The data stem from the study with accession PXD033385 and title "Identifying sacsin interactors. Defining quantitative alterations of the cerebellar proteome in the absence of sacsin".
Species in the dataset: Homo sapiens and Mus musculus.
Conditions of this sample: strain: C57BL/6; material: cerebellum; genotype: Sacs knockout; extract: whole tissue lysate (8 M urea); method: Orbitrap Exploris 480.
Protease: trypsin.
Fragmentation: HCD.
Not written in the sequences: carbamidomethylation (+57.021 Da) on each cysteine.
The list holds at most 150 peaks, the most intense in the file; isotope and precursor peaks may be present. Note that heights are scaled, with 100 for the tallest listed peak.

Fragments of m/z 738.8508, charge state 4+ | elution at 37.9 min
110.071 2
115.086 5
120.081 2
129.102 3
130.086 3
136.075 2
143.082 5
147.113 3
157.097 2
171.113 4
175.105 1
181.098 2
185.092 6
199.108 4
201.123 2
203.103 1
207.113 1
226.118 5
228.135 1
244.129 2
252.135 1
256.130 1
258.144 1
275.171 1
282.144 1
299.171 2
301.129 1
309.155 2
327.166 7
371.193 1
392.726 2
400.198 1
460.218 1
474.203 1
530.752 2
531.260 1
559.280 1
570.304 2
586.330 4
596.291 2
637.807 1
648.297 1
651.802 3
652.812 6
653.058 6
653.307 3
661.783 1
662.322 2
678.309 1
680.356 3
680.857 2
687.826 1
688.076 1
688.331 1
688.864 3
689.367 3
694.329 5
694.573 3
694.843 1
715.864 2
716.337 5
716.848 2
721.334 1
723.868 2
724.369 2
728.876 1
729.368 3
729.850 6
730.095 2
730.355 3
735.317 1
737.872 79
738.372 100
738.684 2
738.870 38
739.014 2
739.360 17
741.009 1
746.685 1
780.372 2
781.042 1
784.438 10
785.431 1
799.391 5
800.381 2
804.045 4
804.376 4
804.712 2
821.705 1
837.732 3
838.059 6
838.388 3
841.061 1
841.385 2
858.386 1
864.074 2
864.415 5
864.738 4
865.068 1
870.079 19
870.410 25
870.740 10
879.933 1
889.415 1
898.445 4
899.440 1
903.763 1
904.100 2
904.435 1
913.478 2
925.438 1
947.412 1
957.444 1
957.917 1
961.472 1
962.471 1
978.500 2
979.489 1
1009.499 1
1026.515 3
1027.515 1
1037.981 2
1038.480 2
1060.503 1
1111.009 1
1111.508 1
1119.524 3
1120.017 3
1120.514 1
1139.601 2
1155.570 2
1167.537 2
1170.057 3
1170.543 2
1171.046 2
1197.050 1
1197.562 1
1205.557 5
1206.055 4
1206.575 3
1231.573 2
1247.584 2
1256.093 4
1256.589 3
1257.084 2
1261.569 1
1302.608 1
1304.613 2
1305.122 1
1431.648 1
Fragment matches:
110.071	Imm-H
115.086	a2
120.081	Imm-F
129.102	y1-H2O
130.086	y1-NH3
136.075	Imm-Y
143.082	b2
147.113	y1
226.118	b3-H2O
244.129	b3
258.144	y2-NH3
275.171	y2
327.166	b4-H2O
371.193	internal ATTP
400.198	y6²⁺
531.260	y4-NH3
570.304	y9²⁺
648.297	internal PTATYN
662.322	y5
746.685	y18³⁺
780.372	y19³⁺
799.391	y6
804.045	y20³⁺
804.376	y20³⁺ M+1
804.712	y20³⁺ M+2
837.732	y21³⁺
838.059	y21³⁺ M+1
838.388	y21³⁺ M+2
870.079	y22³⁺
870.410	y22³⁺ M+1
870.740	y22³⁺ M+2
879.933	y14²⁺
898.445	y7
903.763	y23³⁺
904.100	y23³⁺ M+1
904.435	y23³⁺ M+2
1009.499	y8-NH3
1026.515	y8
1027.515	y8 M+1
1037.981	y17²⁺
1038.480	y17²⁺ M+1
1111.009	y18-NH3²⁺
1111.508	y18-NH3²⁺ M+1
1119.524	y18²⁺
1120.017	y18²⁺ M+1
1120.514	y18²⁺ M+2
1139.601	y9
1170.057	y19²⁺
1197.050	y20-NH3²⁺
1197.562	y20-NH3²⁺ M+1
1205.557	y20²⁺
1206.055	y20²⁺ M+1
1247.584	y21-NH3²⁺
1256.093	y21²⁺
1256.589	y21²⁺ M+1
1257.084	y21²⁺ M+2
1304.613	y22²⁺
1305.122	y22²⁺ M+1
Sequence: AATTPTATYNSDRDNSFLQVHNCIQK
Probability correct: 99%
Molecular formula: C124H194N38O44S | Monoisotopic mass: 2951.3832 Da | Mass error: -3.1 ppm | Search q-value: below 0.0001 | Neutral mass: 2951.374 Da | Order not shown by the fragments: N10-D12, R13-F17, N22-I24